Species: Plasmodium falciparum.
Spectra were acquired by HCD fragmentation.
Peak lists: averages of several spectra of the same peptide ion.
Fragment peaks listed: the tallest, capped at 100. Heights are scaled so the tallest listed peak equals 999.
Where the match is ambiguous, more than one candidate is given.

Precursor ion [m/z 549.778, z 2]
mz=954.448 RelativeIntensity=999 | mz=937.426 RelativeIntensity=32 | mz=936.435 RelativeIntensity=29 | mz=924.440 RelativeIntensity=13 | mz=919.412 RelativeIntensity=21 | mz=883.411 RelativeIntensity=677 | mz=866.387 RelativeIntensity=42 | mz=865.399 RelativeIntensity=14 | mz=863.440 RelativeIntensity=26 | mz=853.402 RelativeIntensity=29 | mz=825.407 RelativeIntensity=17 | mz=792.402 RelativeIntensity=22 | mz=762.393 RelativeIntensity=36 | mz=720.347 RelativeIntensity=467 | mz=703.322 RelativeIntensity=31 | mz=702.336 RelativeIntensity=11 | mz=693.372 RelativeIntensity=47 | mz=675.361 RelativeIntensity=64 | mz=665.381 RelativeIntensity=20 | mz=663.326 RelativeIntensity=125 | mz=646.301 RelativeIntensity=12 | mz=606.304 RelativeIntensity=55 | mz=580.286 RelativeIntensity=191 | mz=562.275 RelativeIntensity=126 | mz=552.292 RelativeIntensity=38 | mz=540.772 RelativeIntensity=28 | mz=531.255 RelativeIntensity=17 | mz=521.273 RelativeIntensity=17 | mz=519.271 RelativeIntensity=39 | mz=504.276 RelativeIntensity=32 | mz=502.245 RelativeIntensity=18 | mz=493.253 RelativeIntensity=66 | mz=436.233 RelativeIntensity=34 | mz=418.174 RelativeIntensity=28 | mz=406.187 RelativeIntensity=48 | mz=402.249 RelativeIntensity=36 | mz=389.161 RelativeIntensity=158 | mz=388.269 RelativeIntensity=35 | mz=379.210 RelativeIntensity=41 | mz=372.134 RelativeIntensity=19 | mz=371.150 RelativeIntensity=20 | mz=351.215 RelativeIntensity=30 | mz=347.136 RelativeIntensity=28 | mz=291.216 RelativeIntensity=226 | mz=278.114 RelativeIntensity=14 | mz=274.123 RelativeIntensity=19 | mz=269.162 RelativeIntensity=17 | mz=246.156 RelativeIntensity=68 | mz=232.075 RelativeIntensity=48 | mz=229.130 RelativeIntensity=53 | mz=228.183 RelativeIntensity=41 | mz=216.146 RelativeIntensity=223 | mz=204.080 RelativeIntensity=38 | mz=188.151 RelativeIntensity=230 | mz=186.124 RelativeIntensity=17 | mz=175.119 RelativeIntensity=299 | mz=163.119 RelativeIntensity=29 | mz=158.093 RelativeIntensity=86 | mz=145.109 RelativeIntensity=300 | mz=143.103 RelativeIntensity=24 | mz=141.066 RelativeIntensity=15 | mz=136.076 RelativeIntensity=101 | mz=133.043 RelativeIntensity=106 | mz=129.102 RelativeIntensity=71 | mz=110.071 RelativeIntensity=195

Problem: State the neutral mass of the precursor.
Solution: 1097.541 Da; that is (m/z − 1.00728) times 2.

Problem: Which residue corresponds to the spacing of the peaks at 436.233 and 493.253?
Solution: The peaks are 57.020 apart, matching glycine (G) with residue mass 57.021.

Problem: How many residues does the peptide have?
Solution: A total of 9 residues.

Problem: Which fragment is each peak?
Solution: 175.119 y1 +R, 246.156 y2 +A, 406.187 y3 +C(+57.02), 519.271 y4 +I, 606.304 y5 +S, 663.326 y6 +G, 720.347 y7 +G, 883.411 y8 +Y, 216.146 b1 +(+144.10)-A, 379.210 b2 +Y, 436.233 b3 +G, 493.253 b4 +G, 580.286 b5 +S, 693.372 b6 +I, 853.402 b7 +C(+57.02), 924.440 b8 +A, 158.093 y1-17, 229.130 y2-17, 389.161 y3-17, 502.245 y4-17, 646.301 y6-17, 702.336 y7-18, 703.322 y7-17, 865.399 y8-18, 866.387 y8-17, 562.275 b5-18, 675.361 b6-18, 188.151 a1, 351.215 a2, 552.292 a5, 665.381 a6, 825.407 a7, 540.772 parent-18(2+), 204.080 int. C(+57.02)A-28, 232.075 int. C(+57.02)A, 274.123 int. IC(+57.02), 278.114 int. YGG, 418.174 int. GSIC(+57.02), 133.043 imm. C(cam), 136.076 imm. Y, 145.109 tag ion

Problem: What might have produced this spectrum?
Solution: (+144.10)-AYGGSIC(+57.02)AR, probability 99%

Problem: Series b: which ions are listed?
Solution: b1, b2, b3, b4, b5, b6, b7 and b8.

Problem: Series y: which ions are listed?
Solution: y1, y2, y3, y4, y5, y6, y7 and y8.

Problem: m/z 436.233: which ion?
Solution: The peak at m/z 436.233 comes from b3, that is, the first 3 residues (AYG), charge 1+.